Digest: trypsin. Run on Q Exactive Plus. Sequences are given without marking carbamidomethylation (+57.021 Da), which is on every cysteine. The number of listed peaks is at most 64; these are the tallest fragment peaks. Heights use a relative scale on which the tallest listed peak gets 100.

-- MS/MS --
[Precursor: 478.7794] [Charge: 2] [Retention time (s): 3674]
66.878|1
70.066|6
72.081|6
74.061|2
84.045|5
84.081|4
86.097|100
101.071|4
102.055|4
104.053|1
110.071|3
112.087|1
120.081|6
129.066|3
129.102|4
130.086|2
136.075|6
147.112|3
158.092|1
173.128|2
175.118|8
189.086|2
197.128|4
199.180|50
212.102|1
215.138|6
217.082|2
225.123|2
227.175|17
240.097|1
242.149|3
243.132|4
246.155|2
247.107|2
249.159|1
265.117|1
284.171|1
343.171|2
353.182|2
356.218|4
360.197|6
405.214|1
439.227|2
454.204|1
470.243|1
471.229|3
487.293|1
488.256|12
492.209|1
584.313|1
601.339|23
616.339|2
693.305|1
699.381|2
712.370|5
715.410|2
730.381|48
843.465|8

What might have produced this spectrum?
1. LLELQNAR (confident, 99%)

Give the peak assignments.
E-H2O immonium (84.045), L/I immonium (86.097), Q immonium (101.071), E immonium (102.055), R-NH3 immonium (112.087), y1-NH3 (158.092), y1 (175.118), a2 (199.180), internal LE-CO (215.138), internal LE-H2O (225.123), b2 (227.175), internal LQ (242.149), internal LE (243.132), y2 (246.155), y3-NH3 (343.171), b3 (356.218), y3 (360.197), y4-H2O (470.243), y4-NH3 (471.229), y4 (488.256), y5-NH3 (584.313), y5 (601.339), y6-H2O (712.370), y6 (730.381), y7 (843.465)

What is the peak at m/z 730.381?
The peak at m/z 730.381 is y6: the last 6 residues (ELQNAR), charge 1+.

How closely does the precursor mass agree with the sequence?
Since the calculated m/z is 478.7798, the error works out to -0.9 ppm.

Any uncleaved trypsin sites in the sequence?
Zero missed sites.

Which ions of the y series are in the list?
y1, y2, y3, y4, y5, y6 and y7.